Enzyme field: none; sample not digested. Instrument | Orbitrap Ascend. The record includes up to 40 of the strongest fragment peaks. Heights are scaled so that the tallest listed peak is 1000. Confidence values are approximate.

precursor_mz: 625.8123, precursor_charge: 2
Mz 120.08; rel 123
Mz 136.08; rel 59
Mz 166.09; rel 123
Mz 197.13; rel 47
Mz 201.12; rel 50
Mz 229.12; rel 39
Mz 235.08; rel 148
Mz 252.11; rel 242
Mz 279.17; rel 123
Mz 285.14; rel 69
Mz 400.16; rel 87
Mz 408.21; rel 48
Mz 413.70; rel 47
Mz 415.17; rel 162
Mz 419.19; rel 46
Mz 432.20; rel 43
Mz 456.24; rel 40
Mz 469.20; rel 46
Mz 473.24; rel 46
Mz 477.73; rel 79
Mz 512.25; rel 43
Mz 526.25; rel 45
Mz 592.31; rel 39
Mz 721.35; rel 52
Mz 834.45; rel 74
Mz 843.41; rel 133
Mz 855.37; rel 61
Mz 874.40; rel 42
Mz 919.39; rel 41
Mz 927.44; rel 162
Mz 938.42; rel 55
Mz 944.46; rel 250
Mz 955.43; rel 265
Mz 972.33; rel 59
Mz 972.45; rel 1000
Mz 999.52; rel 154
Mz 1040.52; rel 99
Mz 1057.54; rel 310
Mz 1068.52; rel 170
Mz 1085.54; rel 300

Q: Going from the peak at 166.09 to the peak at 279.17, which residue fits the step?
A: Difference 113.08, in line with leucine or isoleucine (L/I) (residue mass 113.08).

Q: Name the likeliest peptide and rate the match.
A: NHYKSNVEIF, probability 99%

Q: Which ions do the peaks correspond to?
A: 120.08 is imm F, 136.08 is imm Y, 166.09 is y1, 201.12 is internal-VE-CO, 229.12 is internal-VE, 235.08 is b2-NH3, 252.11 is b2, 279.17 is y2, 408.21 is y3, 413.70 is b7-NH3(2+), 415.17 is b3, 456.24 is internal-NVEI, 477.73 is b8-H2O(2+), 843.41 is b7, 944.46 is a8, 955.43 is b8-NH3, 972.45 is b8, 999.52 is y8, 1057.54 is a9, 1068.52 is b9-NH3, 1085.54 is b9

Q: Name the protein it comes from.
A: Protein SDA1 homolog (SDAD1, Q9NVU7), residues 36 to 45.

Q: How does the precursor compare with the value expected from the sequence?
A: Using the theoretical m/z of 625.8118, one obtains an error of +0.7 ppm.

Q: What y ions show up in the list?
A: y1, y2, y3 and y8.